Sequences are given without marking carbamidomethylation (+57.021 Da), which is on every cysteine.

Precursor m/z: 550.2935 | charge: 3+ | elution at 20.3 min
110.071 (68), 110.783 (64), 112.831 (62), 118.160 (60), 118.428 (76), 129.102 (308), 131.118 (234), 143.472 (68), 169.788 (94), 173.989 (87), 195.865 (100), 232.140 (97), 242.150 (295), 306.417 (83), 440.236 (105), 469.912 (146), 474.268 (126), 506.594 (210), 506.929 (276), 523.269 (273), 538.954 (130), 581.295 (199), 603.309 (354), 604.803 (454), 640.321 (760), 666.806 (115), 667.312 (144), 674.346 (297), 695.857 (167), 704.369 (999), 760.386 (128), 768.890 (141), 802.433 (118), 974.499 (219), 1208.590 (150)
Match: LQKAYAGDKAEEIGR
Conf.: almost certain, 99%
Alternative assignments: none
Elemental formula: C71H117N21O24
Monoisotopic mass: 1647.8580 Da
Share of listed intensity explained: 62%
Backbone bonds with an ion: 10 of 14
From protein: Spectrin beta chain, non-erythrocytic 2 (SPTBN2, O15020)
Taxon: Homo sapiens
Precursor neutral mass: 1647.859 Da
Residues whose order the peaks leave open: L1-Q2, G7-D8, E12-I13, G14-R15
Peak assignments: y2 = 232.140 | y4 = 474.268 | y5 = 603.309 | y6 = 674.346 | y7 = 802.433 | y9 = 974.499 | y10(2+) = 523.269 | y11 = 1208.590 | y11(2+) = 604.803 | y12(2+) = 640.321 | y13(2+) = 704.369 | y13(3+) = 469.912 | b2 = 242.150 | y13-NH3(2+) = 695.857

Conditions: This sample is of Homo sapiens origin. Conditions of this sample: strain: HAP1; material: cells; genotype: ADO knockout, transfected with JUNB-FLAG plasmid; health: chronic myelogenous leukemia derived cell line; treatment: non-targeting control siRNA; dose: 25 nM siRNA; medium: IMDM; extract: JUNB-FLAG immunoprecipitation (Flag-Trap), Arg-C digest. The peptide ions were fragmented by HCD; the mass spectrometer was Orbitrap Eclipse.